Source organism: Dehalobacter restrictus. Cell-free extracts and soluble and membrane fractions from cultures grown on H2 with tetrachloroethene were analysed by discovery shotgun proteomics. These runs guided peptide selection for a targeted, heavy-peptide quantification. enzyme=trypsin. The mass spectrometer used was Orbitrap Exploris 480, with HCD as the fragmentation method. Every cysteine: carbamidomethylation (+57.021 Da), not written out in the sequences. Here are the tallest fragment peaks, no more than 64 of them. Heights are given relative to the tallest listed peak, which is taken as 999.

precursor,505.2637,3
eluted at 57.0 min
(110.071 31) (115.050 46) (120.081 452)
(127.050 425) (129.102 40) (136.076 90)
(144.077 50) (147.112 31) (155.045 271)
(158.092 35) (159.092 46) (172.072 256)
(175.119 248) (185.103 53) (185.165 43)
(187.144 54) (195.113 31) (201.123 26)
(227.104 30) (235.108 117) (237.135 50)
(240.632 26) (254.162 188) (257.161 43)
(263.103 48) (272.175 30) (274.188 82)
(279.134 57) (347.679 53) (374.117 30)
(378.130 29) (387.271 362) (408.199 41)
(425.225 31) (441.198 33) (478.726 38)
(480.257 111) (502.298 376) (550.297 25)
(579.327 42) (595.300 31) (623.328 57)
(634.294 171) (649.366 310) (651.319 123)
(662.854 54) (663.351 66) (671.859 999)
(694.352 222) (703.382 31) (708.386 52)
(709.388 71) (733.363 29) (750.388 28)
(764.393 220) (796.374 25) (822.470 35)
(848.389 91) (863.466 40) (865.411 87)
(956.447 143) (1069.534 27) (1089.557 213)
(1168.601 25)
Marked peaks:
175.12	y1
274.19	y2
387.27	y3
502.30	y4
649.37	y5
764.39	y6
863.47	y7
1089.56	y9
623.33	y10^2
671.86	y11^2
172.07	b2
425.23	b4
651.32	b6
750.39	b7
865.41	b8
158.09	y1-NH3
257.16	y2-NH3
662.85	y11-H2O^2
663.35	y11-NH3^2
155.05	b2-NH3
408.20	b4-NH3
634.29	b6-NH3
733.36	b7-NH3
848.39	b8-NH3
144.08	a2
227.10	PE internal
235.11	DF-CO internal
254.16	PR internal
263.10	DF internal
378.13	DFD internal
441.20	PEVD internal
480.26	PRPE internal
579.33	PRPEV internal
694.35	PRPEVD internal
120.08	immonium F
Candidate sequences:
1. GNPRPEVDFDLVR 99%
Modifications: none
Formula: C66H104N20O21
Monoisotopic mass: 1512.7685 Da
Intensity explained: 77%
Cleavages seen: 10 of 12
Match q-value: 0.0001
Observed mass: 1512.769 Da
Residues the ladder does not order: G1-N2, P5-E6